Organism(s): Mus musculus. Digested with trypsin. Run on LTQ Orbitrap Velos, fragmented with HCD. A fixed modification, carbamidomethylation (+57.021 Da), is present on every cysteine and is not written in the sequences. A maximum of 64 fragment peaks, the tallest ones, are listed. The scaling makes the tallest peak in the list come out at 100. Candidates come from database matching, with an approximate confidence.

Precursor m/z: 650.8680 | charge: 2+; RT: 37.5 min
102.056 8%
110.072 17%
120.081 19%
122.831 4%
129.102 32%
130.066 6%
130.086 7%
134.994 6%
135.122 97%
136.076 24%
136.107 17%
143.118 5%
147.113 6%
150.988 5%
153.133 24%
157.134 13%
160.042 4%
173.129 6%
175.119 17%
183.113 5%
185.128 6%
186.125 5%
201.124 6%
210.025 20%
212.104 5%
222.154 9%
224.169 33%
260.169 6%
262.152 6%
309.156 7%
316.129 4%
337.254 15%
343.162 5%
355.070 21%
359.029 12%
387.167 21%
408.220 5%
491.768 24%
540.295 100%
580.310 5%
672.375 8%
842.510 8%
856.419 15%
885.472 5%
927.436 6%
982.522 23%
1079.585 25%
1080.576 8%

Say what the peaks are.
153.133 y1 +K(+6), 224.169 y2 +A, 672.375 y6, 885.472 y8 +NV, 982.522 y9 +P, 491.768 y9 2+, 1079.585 y10 +P, 540.295 y10 2+, 222.154 b2 +SK(+6), 135.122 y1-H2O, 136.107 y1-NH3, 309.156 internal PPN, 580.310 internal PPNVTA, 102.056 E immonium, 120.081 F immonium

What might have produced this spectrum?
{"SK(+6)PPNVTAFEAK(+6)": "very strong"}

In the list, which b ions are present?
b2.

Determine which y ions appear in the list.
y1, y2, y6, y8, y9 and y10.

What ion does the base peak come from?
m/z 540.295 is identified as y10 2+, representing the last 10 residues (PPNVTAFEAK), charge 2+.

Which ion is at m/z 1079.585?
m/z 1079.585 represents y10, namely the last 10 residues (PPNVTAFEAK), charge 1+.